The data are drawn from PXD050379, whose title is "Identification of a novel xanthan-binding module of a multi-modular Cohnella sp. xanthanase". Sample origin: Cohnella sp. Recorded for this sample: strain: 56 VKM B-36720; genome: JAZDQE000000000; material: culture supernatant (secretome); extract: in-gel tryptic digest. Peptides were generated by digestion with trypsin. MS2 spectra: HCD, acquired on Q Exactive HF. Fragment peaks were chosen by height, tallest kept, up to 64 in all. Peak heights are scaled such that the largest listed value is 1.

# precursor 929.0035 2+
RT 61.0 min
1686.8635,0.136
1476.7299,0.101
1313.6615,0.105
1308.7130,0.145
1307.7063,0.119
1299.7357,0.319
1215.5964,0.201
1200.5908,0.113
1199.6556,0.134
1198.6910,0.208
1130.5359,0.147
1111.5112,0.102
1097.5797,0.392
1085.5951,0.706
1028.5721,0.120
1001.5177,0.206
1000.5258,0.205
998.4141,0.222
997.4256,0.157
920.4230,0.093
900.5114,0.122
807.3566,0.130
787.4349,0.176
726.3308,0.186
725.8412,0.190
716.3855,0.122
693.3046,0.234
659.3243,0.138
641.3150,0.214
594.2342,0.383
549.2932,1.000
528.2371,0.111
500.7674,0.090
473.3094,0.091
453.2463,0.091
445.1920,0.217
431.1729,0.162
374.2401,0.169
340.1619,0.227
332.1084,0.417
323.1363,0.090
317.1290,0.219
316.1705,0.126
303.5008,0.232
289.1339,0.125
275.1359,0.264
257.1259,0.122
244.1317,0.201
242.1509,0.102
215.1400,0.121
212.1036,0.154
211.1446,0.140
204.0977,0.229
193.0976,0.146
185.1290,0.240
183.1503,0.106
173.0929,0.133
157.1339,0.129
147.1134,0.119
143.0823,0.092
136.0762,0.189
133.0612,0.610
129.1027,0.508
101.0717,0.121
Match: SEDLLTIGQLANEVNLK, probability 0.99
Mods: none | Molecular formula: C80H137N21O29 | Monoisotopic mass: 1855.9891 Da | Matched intensity: 29% | Measured neutral mass: 1855.992 Da | Residues whose order the peaks leave open: S1-D3, N12-E13, N15-L16
Identified fragments:
1686.8635,0.136 [n/a]
1476.7299,0.101 [n/a]
1313.6615,0.105 [n/a]
1308.7130,0.145 [n/a]
1307.7063,0.119 [n/a]
1299.7357,0.319 [y12]
1215.5964,0.201 [n/a]
1200.5908,0.113 [n/a]
1199.6556,0.134 [n/a]
1198.6910,0.208 [y11]
1130.5359,0.147 [n/a]
1111.5112,0.102 [n/a]
1097.5797,0.392 [n/a]
1085.5951,0.706 [y10]
1028.5721,0.120 [y9]
1001.5177,0.206 [n/a]
1000.5258,0.205 [n/a]
998.4141,0.222 [n/a]
997.4256,0.157 [n/a]
920.4230,0.093 [n/a]
900.5114,0.122 [y8]
807.3566,0.130 [n/a]
787.4349,0.176 [y7]
726.3308,0.186 [n/a]
725.8412,0.190 [n/a]
716.3855,0.122 [y6]
693.3046,0.234 [n/a]
659.3243,0.138 [b6]
641.3150,0.214 [b6-H2O]
594.2342,0.383 [n/a]
549.2932,1.000 [n/a]
528.2371,0.111 [n/a]
500.7674,0.090 [n/a]
473.3094,0.091 [y4]
453.2463,0.091 [n/a]
445.1920,0.217 [b4]
431.1729,0.162 [n/a]
374.2401,0.169 [y3]
340.1619,0.227 [n/a]
332.1084,0.417 [b3]
323.1363,0.090 [n/a]
317.1290,0.219 [n/a]
316.1705,0.126 [n/a]
303.5008,0.232 [n/a]
289.1339,0.125 [n/a]
275.1359,0.264 [n/a]
257.1259,0.122 [n/a]
244.1317,0.201 [n/a]
242.1509,0.102 [n/a]
215.1400,0.121 [n/a]
212.1036,0.154 [n/a]
211.1446,0.140 [n/a]
204.0977,0.229 [n/a]
193.0976,0.146 [n/a]
185.1290,0.240 [n/a]
183.1503,0.106 [n/a]
173.0929,0.133 [n/a]
157.1339,0.129 [n/a]
147.1134,0.119 [y1]
143.0823,0.092 [n/a]
136.0762,0.189 [n/a]
133.0612,0.610 [n/a]
129.1027,0.508 [y1-H2O]
101.0717,0.121 [imm(Q)]